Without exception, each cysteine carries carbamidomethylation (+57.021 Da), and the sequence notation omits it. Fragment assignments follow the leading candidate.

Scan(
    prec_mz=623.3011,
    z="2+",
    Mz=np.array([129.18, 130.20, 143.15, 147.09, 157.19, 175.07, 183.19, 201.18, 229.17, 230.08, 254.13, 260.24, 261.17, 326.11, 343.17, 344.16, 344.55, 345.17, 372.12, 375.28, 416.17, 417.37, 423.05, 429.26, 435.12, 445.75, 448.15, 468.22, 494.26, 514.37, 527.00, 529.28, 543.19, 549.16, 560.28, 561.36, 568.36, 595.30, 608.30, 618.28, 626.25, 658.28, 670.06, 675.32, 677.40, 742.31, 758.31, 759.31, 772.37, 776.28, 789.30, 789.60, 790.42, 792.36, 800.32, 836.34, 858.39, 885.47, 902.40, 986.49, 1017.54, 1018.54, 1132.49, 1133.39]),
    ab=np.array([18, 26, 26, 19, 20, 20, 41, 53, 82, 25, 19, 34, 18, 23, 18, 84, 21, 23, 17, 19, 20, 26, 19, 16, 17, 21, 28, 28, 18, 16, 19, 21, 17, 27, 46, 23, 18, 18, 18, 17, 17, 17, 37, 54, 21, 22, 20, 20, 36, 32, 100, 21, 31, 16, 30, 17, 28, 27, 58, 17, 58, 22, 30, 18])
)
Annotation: [(147.09, "y1 +K"), (260.24, "y2 +L"), (375.28, "y3 +D"), (560.28, "y5 +NA"), (675.32, "y6 +D"), (789.30, "y7 +N"), (902.40, "y8 +L"), (1017.54, "y9 +D"), (1132.49, "y10 +D"), (229.17, "b2 +LD"), (344.16, "b3 +D"), (800.32, "b7"), (986.49, "b9 +AD"), (129.18, "y1-H2O"), (326.11, "b3-H2O"), (201.18, "a2"), (429.26, "a4 or y4-NH3"), (658.28, "y6-NH3 or a6"), (772.37, "y7-NH3 or a7"), (1018.54, "y9 iso1"), (1133.39, "y10 iso1")]
Candidate: LDDLNDNADLK 0.99
Mods: none
Chemical formula: C51H84N14O22
Calculated mass: 1244.5885 Da
Precursor mass error: -0.7 ppm
Explained intensity: 47%
Bond coverage: 10 of 10
Source protein: Peptidase-like (Tery_1974, Q113U9)
Organism: Trichodesmium erythraeum
Precursor neutral mass: 1244.588 Da

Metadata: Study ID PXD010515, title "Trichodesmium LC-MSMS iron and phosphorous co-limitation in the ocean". The sample was prepared from Trichodesmium erythraeum IMS101. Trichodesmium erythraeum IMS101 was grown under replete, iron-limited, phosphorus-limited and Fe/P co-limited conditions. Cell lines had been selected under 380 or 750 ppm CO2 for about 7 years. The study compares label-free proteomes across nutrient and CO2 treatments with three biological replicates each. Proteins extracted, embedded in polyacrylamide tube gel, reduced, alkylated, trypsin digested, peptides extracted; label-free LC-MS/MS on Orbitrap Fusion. Sample details: strain: IMS101. Protease used: trypsin. The measurements were made on Orbitrap Fusion. Low-resolution MS/MS; allow 0.5 m/z on fragment masses.